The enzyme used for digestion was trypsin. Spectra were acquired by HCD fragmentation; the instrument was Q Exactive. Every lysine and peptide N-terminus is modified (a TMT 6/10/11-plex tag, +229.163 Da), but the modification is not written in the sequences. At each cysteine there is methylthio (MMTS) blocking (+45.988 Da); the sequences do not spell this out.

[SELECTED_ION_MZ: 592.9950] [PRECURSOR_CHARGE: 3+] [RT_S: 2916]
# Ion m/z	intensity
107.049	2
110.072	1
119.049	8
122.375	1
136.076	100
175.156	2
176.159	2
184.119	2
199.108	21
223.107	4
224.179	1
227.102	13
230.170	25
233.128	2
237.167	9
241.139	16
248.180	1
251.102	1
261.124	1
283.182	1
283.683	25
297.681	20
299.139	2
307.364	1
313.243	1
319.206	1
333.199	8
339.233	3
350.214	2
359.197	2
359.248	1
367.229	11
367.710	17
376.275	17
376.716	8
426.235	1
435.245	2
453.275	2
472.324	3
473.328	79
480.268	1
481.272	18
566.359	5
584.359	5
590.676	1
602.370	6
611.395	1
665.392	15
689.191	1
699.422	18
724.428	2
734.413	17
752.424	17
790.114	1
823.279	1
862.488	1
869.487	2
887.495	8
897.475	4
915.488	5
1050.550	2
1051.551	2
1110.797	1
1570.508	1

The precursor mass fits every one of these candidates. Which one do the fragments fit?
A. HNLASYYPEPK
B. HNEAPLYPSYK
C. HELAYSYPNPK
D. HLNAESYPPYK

Chosen: A (HNLASYYPEPK). In terms of matched b and y ions, the counts are 17 for A, 5 for B, 5 for C and 6 for D.

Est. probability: 99%
Peaks accounted for: imm H (110.072) | imm Y (136.076) | b1 2+ (184.119) | int. PE-CO (199.108) | int. SY-CO (223.107) | int. PE (227.102) | intact tag (230.170) | int. YP-CO (233.128) | y2 2+ (237.167) | b2 2+ (241.139) | int. SY (251.102) | int. YP (261.124) | b3 2+ (297.681) | b4 2+ (333.199) | a1 (339.233) | y4 2+ (350.214) | y1-NH3 (359.248) | b1 (367.229) | b5-H2O 2+ (367.710) | y1 (376.275) | b5 2+ (376.716) | a2 (453.275) | y2 (473.328) | b2 (481.272) | a3 (566.359) | y3-H2O (584.359) | y3 (602.370) | b4 (665.392) | y4 (699.422) | a5 (724.428) | b5-H2O (734.413) | b5 (752.424) | y5 (862.488) | a6 (887.495) | b6-H2O (897.475) | b6 (915.488)